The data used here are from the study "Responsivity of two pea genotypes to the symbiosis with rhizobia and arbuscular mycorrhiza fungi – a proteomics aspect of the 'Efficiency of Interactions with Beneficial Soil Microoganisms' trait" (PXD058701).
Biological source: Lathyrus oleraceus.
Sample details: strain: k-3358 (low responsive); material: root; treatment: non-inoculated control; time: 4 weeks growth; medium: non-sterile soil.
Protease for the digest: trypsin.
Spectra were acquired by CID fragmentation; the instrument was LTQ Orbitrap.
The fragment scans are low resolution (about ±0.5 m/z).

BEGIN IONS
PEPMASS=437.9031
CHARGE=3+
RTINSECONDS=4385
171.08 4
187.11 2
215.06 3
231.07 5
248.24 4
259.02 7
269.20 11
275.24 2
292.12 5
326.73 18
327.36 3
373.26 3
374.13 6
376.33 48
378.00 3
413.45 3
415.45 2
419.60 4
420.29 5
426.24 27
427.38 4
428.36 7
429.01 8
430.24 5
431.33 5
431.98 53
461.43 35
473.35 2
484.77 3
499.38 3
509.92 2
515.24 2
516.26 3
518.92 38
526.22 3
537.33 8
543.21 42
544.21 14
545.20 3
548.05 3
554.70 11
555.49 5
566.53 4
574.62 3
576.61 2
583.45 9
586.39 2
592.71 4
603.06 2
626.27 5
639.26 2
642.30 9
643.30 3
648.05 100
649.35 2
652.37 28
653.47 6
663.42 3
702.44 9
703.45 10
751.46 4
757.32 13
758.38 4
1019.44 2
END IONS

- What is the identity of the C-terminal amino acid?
  Lysine (K)

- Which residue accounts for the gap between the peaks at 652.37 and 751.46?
  The gap amounts to 99.09; the matching residue is valine (V) at residue mass 99.07.

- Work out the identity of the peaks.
  y2 +KK 275.24; y4 +VY 537.33; y4++ 269.20; y5 +D 652.37; y5++ 326.73; y6 +V 751.46; y6++ 376.33; y8++ +GL 461.43; y9++ +D 518.92; b3-NH3 374.13; b5-H2O 543.21; b6-H2O 642.30; b7-H2O 757.32; b10++ or y10-H2O++ 583.45; parent-H2O+++ 431.98; b5-H2O M+1 544.21; b6-H2O M+1 643.30; y5 M+1 653.47

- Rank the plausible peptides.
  {"QFDGLVDVYKK": "99%"}

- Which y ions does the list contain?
  y2, y4, y5, y6, y8 and y9.

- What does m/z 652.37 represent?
  m/z 652.37 is due to y5, that is, the last 5 residues (DVYKK), charge 1+.

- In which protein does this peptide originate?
  ADP/ATP translocase (KIW84_044928, A0A9D5ATK2, Pisum sativum), residues 220 to 230.

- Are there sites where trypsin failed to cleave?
  Yes: after K10 (1 in all).